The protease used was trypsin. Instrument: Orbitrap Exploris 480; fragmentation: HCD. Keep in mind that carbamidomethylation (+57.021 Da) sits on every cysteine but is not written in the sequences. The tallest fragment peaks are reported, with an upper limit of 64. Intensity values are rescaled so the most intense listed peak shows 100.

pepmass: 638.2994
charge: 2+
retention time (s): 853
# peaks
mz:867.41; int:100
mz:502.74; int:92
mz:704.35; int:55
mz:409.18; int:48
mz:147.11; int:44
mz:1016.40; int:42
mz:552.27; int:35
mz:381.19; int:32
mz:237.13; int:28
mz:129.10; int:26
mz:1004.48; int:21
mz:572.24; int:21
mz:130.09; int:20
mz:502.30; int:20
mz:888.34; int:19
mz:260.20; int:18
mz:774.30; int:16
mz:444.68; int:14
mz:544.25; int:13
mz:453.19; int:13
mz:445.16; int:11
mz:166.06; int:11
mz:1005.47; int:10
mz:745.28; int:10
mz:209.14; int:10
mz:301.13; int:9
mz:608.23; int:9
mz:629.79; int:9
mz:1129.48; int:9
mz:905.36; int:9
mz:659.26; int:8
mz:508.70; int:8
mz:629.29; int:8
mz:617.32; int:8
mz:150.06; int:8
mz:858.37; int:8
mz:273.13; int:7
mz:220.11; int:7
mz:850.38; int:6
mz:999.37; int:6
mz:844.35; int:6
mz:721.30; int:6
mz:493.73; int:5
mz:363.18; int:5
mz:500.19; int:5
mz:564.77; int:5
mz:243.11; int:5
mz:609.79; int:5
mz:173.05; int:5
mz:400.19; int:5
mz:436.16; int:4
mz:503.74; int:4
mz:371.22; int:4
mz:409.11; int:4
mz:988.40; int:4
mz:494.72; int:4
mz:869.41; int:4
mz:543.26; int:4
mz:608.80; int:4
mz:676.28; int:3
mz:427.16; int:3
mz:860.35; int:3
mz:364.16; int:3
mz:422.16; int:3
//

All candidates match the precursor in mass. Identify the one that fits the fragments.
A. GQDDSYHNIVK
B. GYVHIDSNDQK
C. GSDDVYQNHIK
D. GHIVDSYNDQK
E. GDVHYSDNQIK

E (GDVHYSDNQIK).

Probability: 99%
Labelled peaks:
| m/z | ion |
|---|---|
| 147.11 | y1 |
| 260.20 | y2 |
| 502.30 | y4 |
| 617.32 | y5 |
| 704.35 | y6 |
| 867.41 | y7 |
| 1004.48 | y8 |
| 502.74 | y8 2+ |
| 552.27 | y9 2+ |
| 609.79 | y10 2+ |
| 173.05 | b2 |
| 409.18 | b4 |
| 774.30 | b7 |
| 888.34 | b8 |
| 444.68 | b8 2+ |
| 1016.40 | b9 |
| 508.70 | b9 2+ |
| 1129.48 | b10 |
| 129.10 | y1-H2O |
| 130.09 | y1-NH3 |
| 371.22 | y3-NH3 |
| 850.38 | y7-NH3 |
| 493.73 | y8-H2O 2+ |
| 543.26 | y9-H2O 2+ |
| 436.16 | b8-NH3 2+ |
| 999.37 | b9-NH3 |
| 500.19 | b9-NH3 2+ |
| 381.19 | a4 |
| 860.35 | a8 |
| 988.40 | a9 |
| 629.29 | parent-H2O 2+ |
| 629.79 | parent-NH3 2+ |
| 209.14 | int VH-CO |
| 237.13 | int VH |
| 243.11 | int NQ |
| 273.13 | int HY-CO |
| 301.13 | int HY |
| 400.19 | int VHY |
| 445.16 | int SDNQ |